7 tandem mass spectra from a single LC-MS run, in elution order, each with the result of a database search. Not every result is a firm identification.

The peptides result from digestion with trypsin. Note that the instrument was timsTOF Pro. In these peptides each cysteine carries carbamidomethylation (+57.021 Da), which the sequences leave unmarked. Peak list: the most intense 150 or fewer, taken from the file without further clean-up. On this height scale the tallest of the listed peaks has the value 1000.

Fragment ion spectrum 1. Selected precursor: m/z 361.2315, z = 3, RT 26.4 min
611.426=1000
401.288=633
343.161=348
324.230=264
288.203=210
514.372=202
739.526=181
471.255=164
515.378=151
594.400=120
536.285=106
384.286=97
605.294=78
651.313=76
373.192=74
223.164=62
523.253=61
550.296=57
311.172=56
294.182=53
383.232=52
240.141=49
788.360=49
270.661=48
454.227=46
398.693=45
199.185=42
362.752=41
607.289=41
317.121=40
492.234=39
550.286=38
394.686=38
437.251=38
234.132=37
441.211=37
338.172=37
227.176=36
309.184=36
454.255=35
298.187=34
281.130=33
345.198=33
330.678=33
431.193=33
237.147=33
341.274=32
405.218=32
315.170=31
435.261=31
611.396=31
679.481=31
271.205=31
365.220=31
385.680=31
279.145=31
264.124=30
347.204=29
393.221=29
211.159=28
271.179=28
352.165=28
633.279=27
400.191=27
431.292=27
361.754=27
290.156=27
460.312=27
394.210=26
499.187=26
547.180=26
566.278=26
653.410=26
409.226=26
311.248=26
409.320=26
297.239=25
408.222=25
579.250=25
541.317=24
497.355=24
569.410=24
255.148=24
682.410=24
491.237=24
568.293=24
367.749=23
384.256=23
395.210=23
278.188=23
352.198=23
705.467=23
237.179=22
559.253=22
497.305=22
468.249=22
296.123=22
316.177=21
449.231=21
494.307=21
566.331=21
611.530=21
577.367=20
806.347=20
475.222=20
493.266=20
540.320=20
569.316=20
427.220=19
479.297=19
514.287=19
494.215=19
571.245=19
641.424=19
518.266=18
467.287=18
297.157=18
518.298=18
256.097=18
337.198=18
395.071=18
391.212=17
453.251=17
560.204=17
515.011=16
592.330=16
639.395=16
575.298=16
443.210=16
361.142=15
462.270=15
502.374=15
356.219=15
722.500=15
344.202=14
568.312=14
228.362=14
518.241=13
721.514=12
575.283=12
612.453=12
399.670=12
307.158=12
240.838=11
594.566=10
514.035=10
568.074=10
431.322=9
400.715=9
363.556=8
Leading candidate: [Formyl]-NSLKPIILR
Match probability: 85%
PTMs: formylation on the N-terminus
Precursor mass error: +6.6 ppm
Explained peaks: 227.176: internal-II, 271.179: y2-NH3+, 288.203: y2+, 315.170: a3+, 324.230: internal-PII, 343.161: b3+, 401.288: y3+, 453.251: b4-H2O+, 454.227: b4-NH3+, 471.255: b4+, 514.372: y4+, 550.296: b5-H2O+, 568.312: b5+, 594.400: y5-NH3+, 611.426: y5+, 722.500: y6-NH3+, 739.526: y6+

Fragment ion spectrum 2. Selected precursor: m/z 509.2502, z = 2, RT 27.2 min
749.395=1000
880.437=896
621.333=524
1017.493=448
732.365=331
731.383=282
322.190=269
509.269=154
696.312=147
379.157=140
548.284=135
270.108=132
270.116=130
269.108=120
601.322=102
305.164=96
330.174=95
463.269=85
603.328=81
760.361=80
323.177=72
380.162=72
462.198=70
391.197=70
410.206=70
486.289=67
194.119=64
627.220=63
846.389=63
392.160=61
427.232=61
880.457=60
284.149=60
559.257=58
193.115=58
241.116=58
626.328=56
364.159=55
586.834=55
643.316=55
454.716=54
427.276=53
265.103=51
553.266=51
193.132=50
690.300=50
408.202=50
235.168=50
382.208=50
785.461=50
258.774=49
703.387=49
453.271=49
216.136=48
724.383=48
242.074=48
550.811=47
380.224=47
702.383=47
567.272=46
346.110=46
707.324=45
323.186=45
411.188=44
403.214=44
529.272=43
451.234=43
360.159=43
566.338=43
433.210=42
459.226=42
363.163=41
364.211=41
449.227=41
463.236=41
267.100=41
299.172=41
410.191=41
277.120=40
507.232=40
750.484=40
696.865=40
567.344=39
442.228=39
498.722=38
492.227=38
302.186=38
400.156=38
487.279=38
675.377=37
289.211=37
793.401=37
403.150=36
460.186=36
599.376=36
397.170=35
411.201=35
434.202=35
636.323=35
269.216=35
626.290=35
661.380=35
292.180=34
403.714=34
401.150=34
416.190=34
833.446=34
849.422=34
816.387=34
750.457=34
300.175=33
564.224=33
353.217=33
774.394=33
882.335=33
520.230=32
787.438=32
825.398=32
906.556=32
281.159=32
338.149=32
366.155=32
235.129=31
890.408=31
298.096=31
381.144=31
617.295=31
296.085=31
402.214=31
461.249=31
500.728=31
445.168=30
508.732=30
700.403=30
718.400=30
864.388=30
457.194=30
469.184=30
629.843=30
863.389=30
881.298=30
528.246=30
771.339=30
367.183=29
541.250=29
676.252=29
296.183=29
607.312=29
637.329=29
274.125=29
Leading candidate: no reliable match

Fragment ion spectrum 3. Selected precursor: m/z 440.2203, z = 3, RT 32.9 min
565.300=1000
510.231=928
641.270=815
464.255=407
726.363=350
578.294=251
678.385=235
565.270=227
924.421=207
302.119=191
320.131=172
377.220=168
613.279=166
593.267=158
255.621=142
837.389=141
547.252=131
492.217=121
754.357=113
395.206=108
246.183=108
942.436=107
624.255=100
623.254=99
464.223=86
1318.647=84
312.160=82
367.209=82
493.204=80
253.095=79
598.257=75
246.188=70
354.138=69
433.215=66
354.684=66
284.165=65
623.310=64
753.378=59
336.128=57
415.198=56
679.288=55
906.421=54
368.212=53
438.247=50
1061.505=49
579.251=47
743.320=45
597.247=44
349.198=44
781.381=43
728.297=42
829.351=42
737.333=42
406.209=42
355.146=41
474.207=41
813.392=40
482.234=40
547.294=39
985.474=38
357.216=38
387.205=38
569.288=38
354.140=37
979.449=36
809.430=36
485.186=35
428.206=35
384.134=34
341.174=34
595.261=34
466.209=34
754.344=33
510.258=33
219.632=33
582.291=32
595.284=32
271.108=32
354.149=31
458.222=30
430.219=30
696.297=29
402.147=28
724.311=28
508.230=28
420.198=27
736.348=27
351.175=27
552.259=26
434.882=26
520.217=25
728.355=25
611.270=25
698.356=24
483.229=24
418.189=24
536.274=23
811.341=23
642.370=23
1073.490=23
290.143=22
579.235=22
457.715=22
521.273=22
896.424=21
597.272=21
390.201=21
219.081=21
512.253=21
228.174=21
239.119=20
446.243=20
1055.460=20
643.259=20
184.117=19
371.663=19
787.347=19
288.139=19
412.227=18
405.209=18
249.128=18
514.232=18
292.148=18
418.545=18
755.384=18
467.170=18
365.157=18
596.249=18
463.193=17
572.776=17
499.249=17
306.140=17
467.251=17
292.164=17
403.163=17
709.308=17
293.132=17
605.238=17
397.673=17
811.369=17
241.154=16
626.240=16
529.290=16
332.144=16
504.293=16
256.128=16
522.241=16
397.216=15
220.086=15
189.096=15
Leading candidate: LQEPPLMS[Formyl]YGR
Match probability: 40%
Explained peaks: 255.621: y4++, 395.206: y3+, 492.217: y4-H2O+, 493.204: y4-NH3+, 510.231: y4+, 547.294: b5-H2O+, 565.300: b5+, 624.255: y5-NH3+, 641.270: y5+, 678.385: b6+, 736.348: y6-H2O+, 737.333: y6-NH3+, 754.357: y6+, 809.430: b7+, 1318.647: p+

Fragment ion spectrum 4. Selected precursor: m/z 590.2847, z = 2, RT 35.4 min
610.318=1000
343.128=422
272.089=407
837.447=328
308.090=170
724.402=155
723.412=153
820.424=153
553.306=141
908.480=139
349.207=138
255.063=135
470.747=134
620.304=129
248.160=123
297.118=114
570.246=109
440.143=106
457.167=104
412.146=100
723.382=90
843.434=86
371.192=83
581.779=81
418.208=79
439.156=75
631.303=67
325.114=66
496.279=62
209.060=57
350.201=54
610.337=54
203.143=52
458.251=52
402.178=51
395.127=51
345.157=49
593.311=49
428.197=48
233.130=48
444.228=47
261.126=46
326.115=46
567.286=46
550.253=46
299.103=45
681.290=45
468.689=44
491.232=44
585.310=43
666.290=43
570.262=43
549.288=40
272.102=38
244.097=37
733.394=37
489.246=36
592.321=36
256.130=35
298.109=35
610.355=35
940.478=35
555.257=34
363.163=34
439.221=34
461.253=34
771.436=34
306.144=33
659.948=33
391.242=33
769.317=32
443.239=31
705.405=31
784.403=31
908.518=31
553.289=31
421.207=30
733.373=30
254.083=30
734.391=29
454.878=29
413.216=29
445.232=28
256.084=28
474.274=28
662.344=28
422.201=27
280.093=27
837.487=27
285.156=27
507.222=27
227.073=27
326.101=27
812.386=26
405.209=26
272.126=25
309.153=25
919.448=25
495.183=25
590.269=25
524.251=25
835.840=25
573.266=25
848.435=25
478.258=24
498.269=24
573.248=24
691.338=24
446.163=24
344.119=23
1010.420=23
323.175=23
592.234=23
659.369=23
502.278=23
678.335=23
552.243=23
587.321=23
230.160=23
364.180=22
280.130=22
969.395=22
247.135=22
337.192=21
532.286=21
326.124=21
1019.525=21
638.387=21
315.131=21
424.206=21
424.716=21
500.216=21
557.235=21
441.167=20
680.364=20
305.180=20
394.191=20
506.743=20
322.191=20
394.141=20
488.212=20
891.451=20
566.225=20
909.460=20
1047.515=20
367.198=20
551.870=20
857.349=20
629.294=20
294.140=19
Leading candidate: no peptide assigned

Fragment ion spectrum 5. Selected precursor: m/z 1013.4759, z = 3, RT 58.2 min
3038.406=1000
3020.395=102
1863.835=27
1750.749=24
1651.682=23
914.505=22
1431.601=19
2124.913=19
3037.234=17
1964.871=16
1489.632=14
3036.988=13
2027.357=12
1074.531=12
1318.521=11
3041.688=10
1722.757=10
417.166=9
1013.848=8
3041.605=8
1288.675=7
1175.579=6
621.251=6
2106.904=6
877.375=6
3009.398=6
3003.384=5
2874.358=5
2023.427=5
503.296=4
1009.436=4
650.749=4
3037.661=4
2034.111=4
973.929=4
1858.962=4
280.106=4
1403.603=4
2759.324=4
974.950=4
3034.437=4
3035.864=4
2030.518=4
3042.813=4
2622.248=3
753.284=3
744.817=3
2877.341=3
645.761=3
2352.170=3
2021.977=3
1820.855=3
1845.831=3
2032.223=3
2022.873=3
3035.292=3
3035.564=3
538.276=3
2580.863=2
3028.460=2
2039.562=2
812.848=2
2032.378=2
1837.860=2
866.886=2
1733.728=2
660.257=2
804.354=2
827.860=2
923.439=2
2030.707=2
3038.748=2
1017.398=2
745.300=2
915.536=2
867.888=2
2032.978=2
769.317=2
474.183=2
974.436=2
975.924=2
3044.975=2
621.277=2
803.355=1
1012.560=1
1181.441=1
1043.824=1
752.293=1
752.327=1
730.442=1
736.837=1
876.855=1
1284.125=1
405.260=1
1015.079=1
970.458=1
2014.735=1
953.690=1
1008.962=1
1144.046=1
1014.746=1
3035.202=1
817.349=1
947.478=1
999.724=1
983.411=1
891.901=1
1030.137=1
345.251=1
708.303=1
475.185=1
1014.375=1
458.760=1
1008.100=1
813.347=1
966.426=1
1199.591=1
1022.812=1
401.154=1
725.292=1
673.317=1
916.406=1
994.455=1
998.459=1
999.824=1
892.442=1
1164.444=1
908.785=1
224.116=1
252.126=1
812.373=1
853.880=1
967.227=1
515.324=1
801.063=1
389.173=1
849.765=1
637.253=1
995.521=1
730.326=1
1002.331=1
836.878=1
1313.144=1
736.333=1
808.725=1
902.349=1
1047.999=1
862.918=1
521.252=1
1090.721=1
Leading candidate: [Formyl]-HNHGFMWNEHLGYVLTCPSNLGTGLR
Match probability: 30%
Explained peaks: 280.106: b2+, 417.166: b3+, 474.183: b4+, 503.296: y5+, 621.251: b5+, 744.817: b12++, 752.293: b6+, 914.505: y9+, 1074.531: y10+, 1175.579: y11+, 1288.675: y12+, 1318.521: b10+, 1403.603: a11+, 1431.601: b11+, 1651.682: b13+, 1722.757: a14+, 1733.728: b14-NH3+, 1750.749: b14+, 1845.831: b15-H2O+, 1863.835: b15+, 1964.871: b16+, 2106.904: b17-H2O+, 2124.913: b17+, 2622.248: y23+, 2759.324: y24+, 3038.406: p+

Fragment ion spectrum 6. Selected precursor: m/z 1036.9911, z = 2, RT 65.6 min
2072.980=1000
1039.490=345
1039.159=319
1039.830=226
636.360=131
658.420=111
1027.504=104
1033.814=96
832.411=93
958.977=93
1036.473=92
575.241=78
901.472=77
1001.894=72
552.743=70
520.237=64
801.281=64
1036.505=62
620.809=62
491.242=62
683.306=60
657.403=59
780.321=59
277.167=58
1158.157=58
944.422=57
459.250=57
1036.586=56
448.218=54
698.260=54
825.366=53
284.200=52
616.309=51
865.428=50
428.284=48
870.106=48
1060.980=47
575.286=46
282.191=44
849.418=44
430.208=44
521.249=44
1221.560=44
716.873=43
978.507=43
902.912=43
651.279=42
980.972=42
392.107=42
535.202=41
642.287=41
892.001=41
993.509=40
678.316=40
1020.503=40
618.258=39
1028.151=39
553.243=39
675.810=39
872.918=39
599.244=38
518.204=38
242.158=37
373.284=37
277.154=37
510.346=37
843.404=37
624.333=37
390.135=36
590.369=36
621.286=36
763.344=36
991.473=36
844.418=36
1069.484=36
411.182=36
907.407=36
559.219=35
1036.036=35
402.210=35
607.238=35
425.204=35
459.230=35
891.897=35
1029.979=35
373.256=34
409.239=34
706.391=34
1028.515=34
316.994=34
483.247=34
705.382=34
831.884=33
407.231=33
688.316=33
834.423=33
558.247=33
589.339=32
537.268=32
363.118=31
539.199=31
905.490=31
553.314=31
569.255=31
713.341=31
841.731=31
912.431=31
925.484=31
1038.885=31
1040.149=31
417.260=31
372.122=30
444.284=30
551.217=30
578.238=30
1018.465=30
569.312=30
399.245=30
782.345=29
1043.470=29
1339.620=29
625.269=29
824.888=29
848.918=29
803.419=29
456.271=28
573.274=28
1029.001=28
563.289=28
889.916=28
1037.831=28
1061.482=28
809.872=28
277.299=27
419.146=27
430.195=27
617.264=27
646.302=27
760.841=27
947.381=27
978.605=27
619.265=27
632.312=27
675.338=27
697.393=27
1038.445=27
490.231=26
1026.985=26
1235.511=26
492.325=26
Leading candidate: YLDQMEDLYEDFHIIK picked at isotope +1
Match probability: 75%
Explained peaks: 277.154: b2+, 373.284: y3+, 492.325: y4-H2O+, 510.346: y4+, 520.237: b4+, 651.279: b5+, 657.403: y5+, 780.321: b6+, 831.884: y13-H2O++, 889.916: y14-NH3++, 901.472: y7+

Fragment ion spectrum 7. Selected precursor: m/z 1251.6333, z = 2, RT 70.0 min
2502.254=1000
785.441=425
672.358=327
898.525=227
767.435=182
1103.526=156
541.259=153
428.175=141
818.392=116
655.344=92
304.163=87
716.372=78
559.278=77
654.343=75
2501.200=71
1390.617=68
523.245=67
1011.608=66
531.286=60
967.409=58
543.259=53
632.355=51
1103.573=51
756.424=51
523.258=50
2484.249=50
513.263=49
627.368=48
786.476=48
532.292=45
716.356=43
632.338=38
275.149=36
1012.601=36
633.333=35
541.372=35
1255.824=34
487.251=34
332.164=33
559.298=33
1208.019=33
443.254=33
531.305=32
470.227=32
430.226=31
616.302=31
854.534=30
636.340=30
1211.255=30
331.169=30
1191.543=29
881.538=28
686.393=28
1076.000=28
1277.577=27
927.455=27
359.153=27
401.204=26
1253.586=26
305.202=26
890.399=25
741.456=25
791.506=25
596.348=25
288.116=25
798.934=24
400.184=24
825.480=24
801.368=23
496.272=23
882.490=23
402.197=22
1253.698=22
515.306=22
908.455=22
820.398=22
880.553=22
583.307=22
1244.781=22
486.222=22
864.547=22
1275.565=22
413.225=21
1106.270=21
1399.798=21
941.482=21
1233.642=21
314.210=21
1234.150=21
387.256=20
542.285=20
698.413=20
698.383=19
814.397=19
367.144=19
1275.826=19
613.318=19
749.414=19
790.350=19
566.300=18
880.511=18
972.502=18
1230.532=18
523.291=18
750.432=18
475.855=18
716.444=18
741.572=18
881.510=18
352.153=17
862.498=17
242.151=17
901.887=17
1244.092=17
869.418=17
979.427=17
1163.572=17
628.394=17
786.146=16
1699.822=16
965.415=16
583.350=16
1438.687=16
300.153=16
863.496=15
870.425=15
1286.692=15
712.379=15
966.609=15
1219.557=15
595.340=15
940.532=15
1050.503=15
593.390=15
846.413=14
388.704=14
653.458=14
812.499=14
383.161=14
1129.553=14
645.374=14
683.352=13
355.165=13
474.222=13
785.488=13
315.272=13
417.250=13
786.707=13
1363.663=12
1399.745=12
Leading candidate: E[Methyl]GSASLLILLTDGDPTTGETNLE[Methyl]K
Match probability: 20%
Also possible: E[Methyl]GSASLLILLTDGDPTTGE[Methyl]TNLEK (15%)
Explained peaks (best match): 288.116: b3+, 300.153: internal-PTT, 314.210: internal-SLL, 359.153: b4+, 428.175: b5-H2O+, 486.222: internal-PTTGE, 541.259: b6-H2O+, 559.278: b6+, 654.343: b7-H2O+, 672.358: b7+, 767.435: b8-H2O+, 785.441: b8+, 880.511: b9-H2O+, 881.510: b9-H2O+ isotope, 898.525: b9+, 972.502: y18++, 1011.608: b10+, 1103.573: y10+, 1390.617: y13+, 1399.745: b14+, 1699.822: y16-H2O+